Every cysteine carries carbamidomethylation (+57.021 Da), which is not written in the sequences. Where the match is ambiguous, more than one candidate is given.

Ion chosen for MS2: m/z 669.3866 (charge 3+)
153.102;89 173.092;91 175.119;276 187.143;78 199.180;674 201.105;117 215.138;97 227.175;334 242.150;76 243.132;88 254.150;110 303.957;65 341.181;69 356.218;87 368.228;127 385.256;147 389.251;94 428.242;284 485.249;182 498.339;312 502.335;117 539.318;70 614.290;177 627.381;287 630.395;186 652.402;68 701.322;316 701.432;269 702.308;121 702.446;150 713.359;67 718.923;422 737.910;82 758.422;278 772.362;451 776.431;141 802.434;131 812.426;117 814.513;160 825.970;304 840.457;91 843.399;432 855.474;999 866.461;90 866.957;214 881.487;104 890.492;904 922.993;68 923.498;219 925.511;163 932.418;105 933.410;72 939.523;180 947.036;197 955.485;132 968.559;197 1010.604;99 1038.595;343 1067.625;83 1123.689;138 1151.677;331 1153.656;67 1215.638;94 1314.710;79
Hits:
- LLEVDNRVVLPMELPIR: 0.99
PTMs: none | Monoisotopic mass: 2005.1394 Da | Error: -0.7 ppm | Explained intensity: 61% | Bonds covered: 14 of 16 | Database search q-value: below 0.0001 | Precursor neutral mass: 2005.138 Da
Peaks accounted for: 175.119 y1, 199.180 a2, 215.138 internal LE-28, 227.175 b2, 243.132 internal LE, 356.218 b3, 368.228 y3-17, 385.256 y3, 428.242 y7(2+), 485.249 internal VDNR, 498.339 y4, 627.381 y5, 718.923 y12(2+), 758.422 y6, 776.431 y13(2+), 825.970 y14(2+), 840.457 b7, 855.474 y7, 881.487 y15-18(2+), 890.492 y15(2+), 939.523 b8, 947.036 y16(2+), 968.559 y8, 1010.604 a9, 1038.595 b9, 1067.625 y9, 1123.689 a10, 1151.677 b10

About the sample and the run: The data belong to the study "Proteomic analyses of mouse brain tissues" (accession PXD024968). The sample analysed here came from Mus musculus. The protease here was trypsin. Instrument used: Q Exactive HF. Fragmentation used: HCD.